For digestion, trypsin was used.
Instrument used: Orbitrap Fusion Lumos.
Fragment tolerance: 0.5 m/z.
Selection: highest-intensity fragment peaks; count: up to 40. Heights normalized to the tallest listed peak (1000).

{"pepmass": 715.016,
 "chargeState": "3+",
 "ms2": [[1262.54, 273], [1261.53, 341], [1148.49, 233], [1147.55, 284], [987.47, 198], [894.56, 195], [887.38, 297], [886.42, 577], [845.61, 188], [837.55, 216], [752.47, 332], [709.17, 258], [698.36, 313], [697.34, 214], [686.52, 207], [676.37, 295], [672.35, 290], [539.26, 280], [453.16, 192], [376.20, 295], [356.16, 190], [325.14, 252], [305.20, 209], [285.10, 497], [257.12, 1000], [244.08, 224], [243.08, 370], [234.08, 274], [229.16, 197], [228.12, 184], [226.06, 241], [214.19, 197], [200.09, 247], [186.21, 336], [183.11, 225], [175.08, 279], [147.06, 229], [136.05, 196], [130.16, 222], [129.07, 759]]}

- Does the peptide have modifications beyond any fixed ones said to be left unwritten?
  No, none to report.

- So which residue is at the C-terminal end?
  Lysine, i.e. K.

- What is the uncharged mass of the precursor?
  The expression (m/z − 1.00728) × 3 evaluates to 2142.026 Da.

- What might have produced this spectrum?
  {"GAQVNAVNQNGCTPLHYAASK": 0.99}

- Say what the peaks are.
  [(129.07, "b2"), (136.05, "imm Y"), (147.06, "y1"), (229.16, "a3"), (234.08, "y2"), (257.12, "b3"), (305.20, "y3"), (356.16, "b4"), (376.20, "y4"), (453.16, "b5-NH3"), (539.26, "y5"), (672.35, "y19+++"), (676.37, "y6"), (686.52, "y13-H2O++"), (709.17, "precursor-H2O+++"), (752.47, "y14++"), (837.55, "y16++"), (886.42, "y8"), (887.38, "y8 isotope"), (894.56, "y17++"), (987.47, "y9"), (1147.55, "y11"), (1148.49, "y11 isotope"), (1261.53, "y12"), (1262.54, "y12 isotope")]

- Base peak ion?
  The annotation at m/z 257.12 is b3, which stands for the first 3 residues (GAQ), charge 1+.

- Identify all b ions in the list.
  b2, b3 and b4.

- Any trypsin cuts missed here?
  No missed sites.